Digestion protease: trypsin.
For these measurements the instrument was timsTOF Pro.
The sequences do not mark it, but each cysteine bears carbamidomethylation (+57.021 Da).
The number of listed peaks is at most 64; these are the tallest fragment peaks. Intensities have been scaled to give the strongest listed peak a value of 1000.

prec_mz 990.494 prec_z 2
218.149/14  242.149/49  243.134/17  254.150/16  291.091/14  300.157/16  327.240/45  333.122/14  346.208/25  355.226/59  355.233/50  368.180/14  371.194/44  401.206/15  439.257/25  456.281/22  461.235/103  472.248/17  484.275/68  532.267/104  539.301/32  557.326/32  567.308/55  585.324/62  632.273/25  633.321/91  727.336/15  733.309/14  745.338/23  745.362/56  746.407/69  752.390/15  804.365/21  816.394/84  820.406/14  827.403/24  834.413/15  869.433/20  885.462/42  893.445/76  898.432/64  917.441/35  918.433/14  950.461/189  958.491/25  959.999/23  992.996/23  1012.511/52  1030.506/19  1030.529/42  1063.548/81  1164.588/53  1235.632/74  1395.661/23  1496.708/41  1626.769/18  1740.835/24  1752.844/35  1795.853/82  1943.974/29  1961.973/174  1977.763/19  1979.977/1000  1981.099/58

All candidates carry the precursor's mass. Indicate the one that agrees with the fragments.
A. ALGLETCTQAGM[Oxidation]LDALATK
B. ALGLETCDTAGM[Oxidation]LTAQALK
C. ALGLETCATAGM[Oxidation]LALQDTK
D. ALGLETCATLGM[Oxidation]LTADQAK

Option D: ALGLETCATLGM[Oxidation]LTADQAK.

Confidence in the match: high, 99%
Annotated peaks:
218.15	y2
242.15	b3
243.13	LE internal
300.16	GLE internal
327.24	a4
333.12	TCA internal
346.21	y3
355.23	b4
401.21	GLET internal
456.28	a5
461.24	y4
484.28	b5
532.27	y5
557.33	a6
567.31	b6-H2O
585.32	b6
633.32	y6
727.34	b7-H2O
745.36	b7
746.41	y7
804.37	y15-H2O²⁺
816.39	b8
893.45	y8
898.43	y17²⁺
917.44	b9
950.46	y9
958.49	parent-CH4SO²⁺
1012.51	b10-H2O
1030.53	b10
1063.55	y10
1164.59	y11
1235.63	y12
1395.66	y13
1496.71	y14
1795.85	y17
1979.98	parent